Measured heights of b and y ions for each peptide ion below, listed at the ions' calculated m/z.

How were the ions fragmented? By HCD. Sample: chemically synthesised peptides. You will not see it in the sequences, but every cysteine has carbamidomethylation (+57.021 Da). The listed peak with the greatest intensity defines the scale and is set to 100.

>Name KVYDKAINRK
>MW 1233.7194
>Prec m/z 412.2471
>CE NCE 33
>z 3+
        MZ     Height annotation
   147.113         17         y1
   301.193         20       y5^2
   365.240         30       y6^2
   417.257         48         y3
   422.754         24       y7^2
   504.285         40       y8^2
   506.261         18         b4
   530.341         73         y4
   553.819         28       y9^2
   601.378        100         y5
   729.473         24         y6
   844.500         36         y7

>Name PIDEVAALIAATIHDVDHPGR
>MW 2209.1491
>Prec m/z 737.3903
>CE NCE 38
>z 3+
        MZ     Height annotation
   175.119         47         y1
   211.144         65         b2
   326.171         43         b3
   329.193         39         y3
   455.214         42         b4
   466.252        100         y4
   466.720         15       y8^2
   554.282         14         b5
   573.786         11      y10^2
   609.305         16      y11^2
   625.319         20         b6
   680.347         11         y6
   795.374         29         y7
   809.440         15         b8
   932.433         45         y8
  1045.517         16         y9
  1217.602         14        y11
  1288.639         34        y12

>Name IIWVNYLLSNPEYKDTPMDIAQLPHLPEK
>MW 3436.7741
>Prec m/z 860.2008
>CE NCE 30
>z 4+
        MZ     Height annotation
   147.113          8         y1
   187.108          2       y3^2
   227.175         67         b2
   276.155          2         y2
   312.179          1       y5^2
   360.706         10       y6^2
   373.208         73         y3
   413.255         62         b3
   417.248          5       y7^2
   481.277          6       y8^2
   486.292         16         y4
   512.323         16         b4
   516.795         10       y9^2
   573.338          9      y10^2
   623.351          5         y5
   626.366          7         b5
   630.851          5      y11^2
   720.404        100         y6
   741.377         12      y19^3
   744.898         30      y13^2
   779.391          4      y20^3
   789.429         20         b6
   795.421          8      y14^2
   808.402         15      y21^3
   833.488         22         y7
   846.097         17      y22^3
   852.935          4      y15^2
   883.791         17      y23^3
   902.513          6         b7
   916.982          7      y16^2
   938.146         10      y24^3
   961.547         26         y8
   976.160         18      y25^3
   998.514          6      y17^2
  1015.598          5         b8
  1032.584         29         y9
  1071.209         11      y27^3
  1111.562         43      y19^2
  1145.668          9        y10
  1168.583         13      y20^2
  1203.606          6      b20^2
  1212.099         26      y21^2
  1268.641         23      y22^2
  1325.183         10      y23^2
  1406.715          5      y24^2
  1463.736          6      y25^2
  1488.788         10        y13
  1704.863          3        y15

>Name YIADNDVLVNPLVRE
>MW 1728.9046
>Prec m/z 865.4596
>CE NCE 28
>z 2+
        MZ     Height annotation
   148.060          1         y1
   277.155         46         b2
   304.162         23         y2
   348.192         12         b3
   403.230          9         y3
   463.219         10         b4
   516.314          4         y4
   577.262          4         b5
   613.367         67         y5
   692.289         13         b6
   727.410        100         y6
   783.928          1      y14^2
   791.357         12         b7
   791.933          1      b14^2
   826.478         63         y7
   904.441          6         b8
   939.562         85         y8
  1003.509          5         b9
  1038.631         29         y9
  1117.552          3        b10
  1153.658         18        y10
  1267.700         15        y11
  1327.689          1        b12
  1382.727         19        y12
  1453.765         39        y13
  1566.849          1        y14

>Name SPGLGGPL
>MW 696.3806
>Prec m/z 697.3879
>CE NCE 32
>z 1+
        MZ     Height annotation
   185.092         17         b2
   229.155        100         y2
   242.114         87         b3
   286.176         23         y3
   343.198         18         y4
   355.198         29         b4
   412.219         30         b5
   456.282         10         y5
   469.241         42         b6
   513.303          7         y6
   566.293          5         b7
   610.356         40         y7

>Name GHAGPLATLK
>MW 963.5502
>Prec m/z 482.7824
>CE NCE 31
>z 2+
        MZ     Height annotation
   147.113         27         y1
   195.088        100         b2
   260.197         10         y2
   266.125         32         b3
   323.146          7         b4
   361.245         12         y3
   420.199          2         b5
   432.282          6         y4
   454.272         16       y9^2
   533.283          6         b6
   604.320         10         b7
   642.419         10         y6
   699.440         43         y7
   705.368         12         b8
   770.477         70         y8
   818.452          5         b9

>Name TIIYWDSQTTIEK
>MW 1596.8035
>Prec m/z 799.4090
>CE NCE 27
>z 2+
        MZ     Height annotation
   147.113          8         y1
   215.139        100         b2
   328.223         44         b3
   389.239          8         y3
   554.269          9       y9^2
   591.335          9         y5
   635.801          8      y10^2
   806.425         16         y7
   921.452         42         y8
  1107.532         97         y9
  1108.531         30         b9
  1270.595         90        y10
  1383.679         41        y11

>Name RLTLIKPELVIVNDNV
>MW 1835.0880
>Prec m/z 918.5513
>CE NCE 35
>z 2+
        MZ     Height annotation
   232.129         14         y2
   371.240          9         b3
   461.199          8         y4
   476.303          8       b8^2
   484.324         20         b4
   532.845         22       b9^2
   582.379         37      b10^2
   597.408        100         b5
   638.921          9      b11^2
   725.503         98         b6
   802.990          8      b14^2
   951.599         28         b8
  1064.683         14         b9
  1163.751         25        b10
  1276.835         17        b11
  1375.904          9        b12
  1489.946         10        b13

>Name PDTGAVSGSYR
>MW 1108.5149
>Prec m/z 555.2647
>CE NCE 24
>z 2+
        MZ     Height annotation
   175.119         17         y1
   213.087         78         b2
   314.135         50         b3
   442.193         42         b5
   449.225         11       y9^2
   482.236         33         y4
   541.262         40         b6
   569.268        100         y5
   628.294         15         b7
   668.336         76         y6
   739.373         35         y7
   796.395         55         y8
   897.442         83         y9
  1012.469         45        y10

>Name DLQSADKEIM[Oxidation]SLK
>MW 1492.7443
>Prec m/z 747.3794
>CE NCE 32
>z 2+
        MZ     Height annotation
   147.113         71         y1
   229.118        100         b2
   260.197         32         y2
   347.229         48         y3
   357.177         69         b3
   432.747          5       y7^2
   444.209         33         b4
   490.260          5       y8^2
   494.264         34         y4
   500.751          2       b9^2
   515.246          8         b5
   525.779          7       y9^2
   569.295         43      y10^2
   574.269          9      b10^2
   607.348         30         y5
   617.785          7      b11^2
   630.273         11         b6
   633.324         68      y11^2
   674.327          2      b12^2
   689.866         45      y12^2
   736.391         34         y6
   758.368          3         b7
   864.486         43         y7
   887.411         32         b8
   979.513         50         y8
  1000.495         27         b9
  1050.550         42         y9
  1137.582         98        y10
  1147.530          8        b10
  1234.562         11        b11
  1265.641         19        y11
  1347.646          5        b12